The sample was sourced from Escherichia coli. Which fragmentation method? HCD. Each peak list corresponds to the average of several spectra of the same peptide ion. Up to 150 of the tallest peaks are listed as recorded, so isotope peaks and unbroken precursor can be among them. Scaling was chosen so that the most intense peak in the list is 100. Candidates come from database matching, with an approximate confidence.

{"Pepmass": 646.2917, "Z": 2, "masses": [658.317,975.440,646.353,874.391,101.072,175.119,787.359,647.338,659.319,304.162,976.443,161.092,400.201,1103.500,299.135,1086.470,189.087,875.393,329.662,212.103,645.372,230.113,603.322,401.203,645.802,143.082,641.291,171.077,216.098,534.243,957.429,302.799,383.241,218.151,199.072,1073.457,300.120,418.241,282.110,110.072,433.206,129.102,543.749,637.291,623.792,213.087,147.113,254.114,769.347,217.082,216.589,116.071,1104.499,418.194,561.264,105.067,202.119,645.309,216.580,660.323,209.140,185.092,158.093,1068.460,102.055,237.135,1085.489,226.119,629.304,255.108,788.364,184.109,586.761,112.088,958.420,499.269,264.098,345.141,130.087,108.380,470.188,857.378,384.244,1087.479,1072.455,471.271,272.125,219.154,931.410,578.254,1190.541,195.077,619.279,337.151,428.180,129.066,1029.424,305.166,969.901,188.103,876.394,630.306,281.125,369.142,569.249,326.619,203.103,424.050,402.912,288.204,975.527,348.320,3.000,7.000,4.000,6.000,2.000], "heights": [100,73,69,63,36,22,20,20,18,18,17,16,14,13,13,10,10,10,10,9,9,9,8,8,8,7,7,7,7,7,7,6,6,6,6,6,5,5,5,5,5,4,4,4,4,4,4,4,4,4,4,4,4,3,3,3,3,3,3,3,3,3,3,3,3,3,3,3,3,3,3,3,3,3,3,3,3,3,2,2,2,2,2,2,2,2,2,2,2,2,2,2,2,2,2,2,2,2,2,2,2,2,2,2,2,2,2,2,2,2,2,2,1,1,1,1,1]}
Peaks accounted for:
y1 +R	175.119
y2 +E	304.162
y3 +E	433.206
y4 +Q	561.264
y5 +P	658.317
y5++	329.662
y6 +E	787.359
y7 +S	874.391
y8 +T	975.440
y9 +Q	1103.500
y10 +S	1190.541
b2 +TS	189.087
b4 +QT	418.194
y1-NH3	158.093
y5-NH3	641.291
y6-H2O	769.347
y8-H2O	957.429
y8-NH3	958.420
y9-H2O	1085.489
y9-NH3	1086.470
y10-H2O++	586.761
b2-H2O	171.077
b3-H2O	299.135
b3-NH3	300.120
a2	161.092
parent-H2O++	637.291
SQ-CO internal	188.103
SE-H2O internal	199.072
QT-CO internal	202.119
QT-H2O internal	212.103
SQ internal	216.098
SE internal	217.082
PQ internal	226.119
QT internal	230.113
Imm-Q	101.072
Imm-E	102.055
Imm-R-NH3	112.088
y2 13C	305.166
y5 13C	659.319
y5 13C2	660.323
y6 13C	788.364
y7 13C	875.393
y7 13C2	876.394
y8 13C	976.443
y9-NH3 13C	1087.479
y9 13C	1104.499
Call: TSQTSEPQEER
P(correct): 99%
Could also be: none close
Modifications: none; Molecular formula: C50H82N16O24; Backbone bonds with an ion: 10 of 10; Stretches of unproven order: none